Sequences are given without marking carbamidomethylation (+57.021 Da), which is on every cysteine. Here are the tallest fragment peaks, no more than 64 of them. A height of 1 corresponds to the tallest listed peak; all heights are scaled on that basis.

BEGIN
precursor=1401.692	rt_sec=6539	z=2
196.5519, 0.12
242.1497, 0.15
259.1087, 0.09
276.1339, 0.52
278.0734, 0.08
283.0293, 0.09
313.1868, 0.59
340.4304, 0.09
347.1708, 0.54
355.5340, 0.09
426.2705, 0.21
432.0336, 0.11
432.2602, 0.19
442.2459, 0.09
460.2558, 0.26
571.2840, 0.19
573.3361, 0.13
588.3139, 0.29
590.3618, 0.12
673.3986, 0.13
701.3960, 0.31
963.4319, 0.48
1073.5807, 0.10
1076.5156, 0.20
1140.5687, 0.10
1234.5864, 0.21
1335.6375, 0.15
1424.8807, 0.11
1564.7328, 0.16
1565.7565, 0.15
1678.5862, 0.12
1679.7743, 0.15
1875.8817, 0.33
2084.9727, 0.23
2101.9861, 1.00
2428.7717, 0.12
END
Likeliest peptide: FQALQIPEPVDTQTSAISAQEAESNK [90%]
Mods: none
Chemical formula: C120H192N32O45
Calculated monoisotopic mass: 2801.3719 Da
Explained intensity: 81%
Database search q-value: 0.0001
Neutral mass: 2801.369 Da
Stretches of unproven order: F1-Q2, P7-E8, P9-V10, T12-Q13, S15-A16, S18-K26
Marked peaks:
ion	m/z
y9	963.4319
y10	1076.5156
y12	1234.5864
y13	1335.6375
y15	1564.7328
y16	1679.7743
y18	1875.8817
y20	2101.9861
b2	276.1339
b3	347.1708
b4	460.2558
b5	588.3139
b6	701.3960
y20-NH3	2084.9727
b2-NH3	259.1087
b4-H2O	442.2459
b5-NH3	571.2840
a4	432.2602
a6	673.3986
int. LQ	242.1497
int. QAL	313.1868
int. ALQI	426.2705

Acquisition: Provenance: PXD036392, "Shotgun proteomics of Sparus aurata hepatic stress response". The sample was sourced from Sparus aurata. The sample: material: liver; trial: hypoxia; time: 48 h. Protease for the digest: trypsin. The instrument used was Q Exactive.